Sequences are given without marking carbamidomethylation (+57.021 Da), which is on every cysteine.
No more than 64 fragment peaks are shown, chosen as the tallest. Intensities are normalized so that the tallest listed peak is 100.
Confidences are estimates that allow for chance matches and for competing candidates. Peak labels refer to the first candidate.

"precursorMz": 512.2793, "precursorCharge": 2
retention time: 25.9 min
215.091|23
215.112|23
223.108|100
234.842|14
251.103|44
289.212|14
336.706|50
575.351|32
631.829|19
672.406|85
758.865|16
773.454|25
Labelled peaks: a2 (223.11) | y5 (672.41) | y5²⁺ (336.71) | b2 (251.10) | y4 (575.35) | y6 (773.45)
Likeliest peptide: SYTPSK[+72.0211]IR
How sure: 40%
Next best: none in contention
Precursor neutral mass: 1022.544 Da

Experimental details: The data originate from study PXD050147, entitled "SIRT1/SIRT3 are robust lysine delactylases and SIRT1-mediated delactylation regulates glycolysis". Sample species: Homo sapiens. Sample details: strain: HepG2; material: cells; health: hepatoblastoma; genotype: wild type; extract: lysine lactylation peptide enrichment (pan anti-Kla). Digestion was done with trypsin. Fragmentation: HCD; instrument: Q Exactive HF.